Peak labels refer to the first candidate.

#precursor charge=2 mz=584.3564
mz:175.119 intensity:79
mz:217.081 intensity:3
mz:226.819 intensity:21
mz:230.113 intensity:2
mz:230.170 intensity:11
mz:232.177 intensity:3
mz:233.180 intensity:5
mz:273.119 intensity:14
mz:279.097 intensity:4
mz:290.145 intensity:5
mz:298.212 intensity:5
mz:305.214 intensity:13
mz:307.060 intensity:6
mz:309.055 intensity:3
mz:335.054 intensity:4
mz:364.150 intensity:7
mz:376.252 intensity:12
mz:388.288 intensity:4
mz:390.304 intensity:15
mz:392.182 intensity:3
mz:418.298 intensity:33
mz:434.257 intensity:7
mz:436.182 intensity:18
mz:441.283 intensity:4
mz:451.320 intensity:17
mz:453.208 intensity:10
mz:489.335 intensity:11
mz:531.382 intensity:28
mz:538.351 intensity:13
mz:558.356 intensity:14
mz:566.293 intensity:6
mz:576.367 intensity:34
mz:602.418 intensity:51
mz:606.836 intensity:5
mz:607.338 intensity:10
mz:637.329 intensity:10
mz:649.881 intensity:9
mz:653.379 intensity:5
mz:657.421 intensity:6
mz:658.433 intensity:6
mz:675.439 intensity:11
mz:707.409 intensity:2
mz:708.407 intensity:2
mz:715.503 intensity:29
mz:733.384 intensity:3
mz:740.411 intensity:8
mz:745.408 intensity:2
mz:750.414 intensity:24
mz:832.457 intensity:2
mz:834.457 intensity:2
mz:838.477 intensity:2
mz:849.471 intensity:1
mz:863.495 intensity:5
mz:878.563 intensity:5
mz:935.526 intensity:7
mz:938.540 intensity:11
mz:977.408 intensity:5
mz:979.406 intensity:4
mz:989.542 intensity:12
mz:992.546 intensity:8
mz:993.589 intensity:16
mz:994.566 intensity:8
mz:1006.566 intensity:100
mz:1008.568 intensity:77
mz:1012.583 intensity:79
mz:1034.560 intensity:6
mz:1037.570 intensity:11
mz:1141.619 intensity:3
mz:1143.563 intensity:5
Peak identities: 175.119 y1+ | 290.145 y2+ | 453.208 y3+ | 566.293 y4+ | 637.329 y5+ | 750.414 y6+ | 418.298 b1+ | 531.382 b2+ | 602.418 b3+ | 715.503 b4+ | 878.563 b5+ | 993.589 b6+ | 273.119 y2-NH3+ | 436.182 y3-NH3+ | 733.384 y6-NH3+ | 390.304 a1+ | 298.212 internal-IAI | 392.182 internal-IYD | 305.214 whole tag
Sequence: (tmtpro)-IIAIYDR, almost certain, 99%
Elemental formula: C48[13C]7H91N11[15N]2O14
Calculated monoisotopic mass: 1166.6984 Da
Backbone bonds with an ion: 6 of 6
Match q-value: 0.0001
Organism: Bdellovibrio bacteriovorus
Measured neutral mass: 1166.698 Da
Order taken from the database: none

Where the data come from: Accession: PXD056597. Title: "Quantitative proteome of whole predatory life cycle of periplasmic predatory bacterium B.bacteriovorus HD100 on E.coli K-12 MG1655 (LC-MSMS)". Sample species: Bdellovibrio bacteriovorus HD100. Sample conditions: strain: HD100 and K-12 MG1655; material: cell pellet; genotype: wild type; medium: Ca/HEPES buffer. Enzymatic digestion was performed using trypsin. Acquired on Orbitrap Fusion Lumos.